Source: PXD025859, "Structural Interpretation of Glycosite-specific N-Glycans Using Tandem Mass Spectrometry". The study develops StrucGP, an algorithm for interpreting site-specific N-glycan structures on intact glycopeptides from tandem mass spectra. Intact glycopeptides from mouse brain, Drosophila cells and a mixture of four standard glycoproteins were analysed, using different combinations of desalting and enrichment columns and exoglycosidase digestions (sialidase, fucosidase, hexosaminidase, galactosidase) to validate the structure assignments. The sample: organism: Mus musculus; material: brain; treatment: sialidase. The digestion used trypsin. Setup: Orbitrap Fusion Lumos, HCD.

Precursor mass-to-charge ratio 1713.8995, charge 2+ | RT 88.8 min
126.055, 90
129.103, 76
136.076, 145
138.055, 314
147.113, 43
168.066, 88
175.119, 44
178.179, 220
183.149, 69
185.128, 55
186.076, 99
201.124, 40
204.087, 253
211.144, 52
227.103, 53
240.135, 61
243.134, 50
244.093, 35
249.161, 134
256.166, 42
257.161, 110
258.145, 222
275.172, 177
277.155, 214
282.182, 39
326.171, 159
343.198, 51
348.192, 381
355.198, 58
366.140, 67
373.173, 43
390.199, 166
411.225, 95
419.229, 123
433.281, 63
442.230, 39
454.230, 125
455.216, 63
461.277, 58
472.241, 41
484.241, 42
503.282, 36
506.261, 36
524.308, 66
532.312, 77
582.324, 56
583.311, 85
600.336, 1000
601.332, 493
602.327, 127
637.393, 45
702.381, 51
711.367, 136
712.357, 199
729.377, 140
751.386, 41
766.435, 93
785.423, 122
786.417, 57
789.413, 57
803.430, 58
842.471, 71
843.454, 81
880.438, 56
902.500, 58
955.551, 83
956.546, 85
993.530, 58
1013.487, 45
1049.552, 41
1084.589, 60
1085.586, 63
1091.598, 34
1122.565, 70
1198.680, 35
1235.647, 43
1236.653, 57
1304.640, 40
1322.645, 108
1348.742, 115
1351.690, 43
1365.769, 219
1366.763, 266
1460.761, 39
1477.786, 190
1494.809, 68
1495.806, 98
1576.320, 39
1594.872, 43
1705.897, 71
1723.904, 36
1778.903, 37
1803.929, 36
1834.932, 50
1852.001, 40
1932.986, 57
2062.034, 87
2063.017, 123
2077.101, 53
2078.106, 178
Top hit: YIAIASTTVETAEPEKEVEPALELLEPIDQK [near certain]
PTMs: none; Backbone bonds with an ion: 17 of 30; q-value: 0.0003; Protein: Rab GDP dissociation inhibitor alpha (Gdi1, P50396); Location: 349-379; Residues the ladder does not order: Y1-I2, S6-E10, T11-E13, P14-V18, P20-L22
Fragment annotation:
- y1, 147.113
- y2, 275.172
- y3, 390.199
- y4, 503.282
- y5, 600.336
- y6, 729.377
- y7, 842.471
- y8, 955.551
- y9, 1084.589
- y12, 1365.769
- y13, 1494.809
- y18, 2077.101
- b2, 277.155
- b3, 348.192
- b4, 461.277
- b5, 532.312
- b10, 1049.552
- b18, 1932.986
- b19, 2062.034
- y1-H2O, 129.103
- y2-H2O, 257.161
- y2-NH3, 258.145
- y3-NH3, 373.173
- y5-H2O, 582.324
- y5-NH3, 583.311
- y6-H2O, 711.367
- y6-NH3, 712.357
- y12-NH3, 1348.742
- y13-NH3, 1477.786
- y15-NH3, 1705.897
- b6-H2O, 601.332
- b7-H2O, 702.381
- b8-H2O, 803.430
- b9-H2O, 902.500
- a2, 249.161
- a4, 433.281
- int. PI-CO, 183.149
- int. IA, 185.128
- int. TV, 201.124
- int. PI, 211.144
- int. EP, 227.103
- int. LE, 243.134
- int. DQ, 244.093
- int. AIA, 256.166
- int. PAL, 282.182
- int. VEP, 326.171
- int. AIAS, 343.198
- int. PEK, 355.198
- int. EPAL, 411.225
- int. PIDQ, 454.230
- int. EVEP, 455.216
- int. EPEK, 484.241
- int. PALEL, 524.308
- int. PALELL, 637.393
- imm Y, 136.076
- y8+i, 956.546
- y9+i, 1085.586
- y12+i, 1366.763
- y13+i, 1495.806